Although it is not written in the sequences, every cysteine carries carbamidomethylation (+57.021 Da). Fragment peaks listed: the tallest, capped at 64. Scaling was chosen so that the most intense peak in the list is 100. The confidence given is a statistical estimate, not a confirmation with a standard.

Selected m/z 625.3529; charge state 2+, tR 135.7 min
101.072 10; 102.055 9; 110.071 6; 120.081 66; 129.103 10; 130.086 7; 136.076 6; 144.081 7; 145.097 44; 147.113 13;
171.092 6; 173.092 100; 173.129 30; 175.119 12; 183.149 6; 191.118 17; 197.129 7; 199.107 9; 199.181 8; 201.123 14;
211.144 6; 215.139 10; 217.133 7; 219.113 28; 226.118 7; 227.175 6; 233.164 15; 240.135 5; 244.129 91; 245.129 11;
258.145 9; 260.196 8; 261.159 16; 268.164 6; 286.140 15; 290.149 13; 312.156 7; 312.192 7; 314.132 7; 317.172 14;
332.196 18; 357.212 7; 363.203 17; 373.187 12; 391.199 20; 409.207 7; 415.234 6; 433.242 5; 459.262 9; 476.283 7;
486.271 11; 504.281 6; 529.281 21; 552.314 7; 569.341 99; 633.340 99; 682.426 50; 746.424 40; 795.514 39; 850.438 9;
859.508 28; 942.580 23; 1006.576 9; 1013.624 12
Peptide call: TAAFLLPIM[Oxidation]TR
Assignment confidence: near certain
PTMs: oxidation on M9; Chemical formula: C57H96N14O15S; Backbone bonds with an ion: 6 of 10
Annotation:
101.072 10 = ?; 102.055 9 = ?; 110.071 6 = ?; 120.081 66 = Imm-F; 129.103 10 = ?; 130.086 7 = ?; 136.076 6 = ?; 144.081 7 = ?; 145.097 44 = a2; 147.113 13 = ?;
171.092 6 = ?; 173.092 100 = b2; 173.129 30 = ?; 175.119 12 = y1; 183.149 6 = int LP-28; 191.118 17 = int AF-28; 197.129 7 = ?; 199.107 9 = ?; 199.181 8 = int LL-28; 201.123 14 = ?;
211.144 6 = int LP; 215.139 10 = ?; 217.133 7 = ?; 219.113 28 = int AF; 226.118 7 = b3-18; 227.175 6 = int LL; 233.164 15 = int FL-28; 240.135 5 = ?; 244.129 91 = b3; 245.129 11 = ?;
258.145 9 = ?; 260.196 8 = ?; 261.159 16 = int FL; 268.164 6 = ?; 286.140 15 = ?; 290.149 13 = int AAF; 312.156 7 = ?; 312.192 7 = ?; 314.132 7 = ?; 317.172 14 = y5^2;
332.196 18 = int AFL; 357.212 7 = ?; 363.203 17 = a4; 373.187 12 = b4-18; 391.199 20 = b4; 409.207 7 = ?; 415.234 6 = ?; 433.242 5 = ?; 459.262 9 = ?; 476.283 7 = ?;
486.271 11 = b5-18; 504.281 6 = b5; 529.281 21 = ?; 552.314 7 = ?; 569.341 99 = y5-64; 633.340 99 = y5; 682.426 50 = y6-64; 746.424 40 = y6; 795.514 39 = y7-64; 850.438 9 = ?;
859.508 28 = y7; 942.580 23 = y8-64; 1006.576 9 = y8; 1013.624 12 = ?

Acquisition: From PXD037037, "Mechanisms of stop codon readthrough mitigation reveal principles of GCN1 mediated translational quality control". The study's record names Caenorhabditis elegans and Homo sapiens. Protein digestion was performed with trypsin. Instrument = Q Exactive HF; fragmentation = HCD.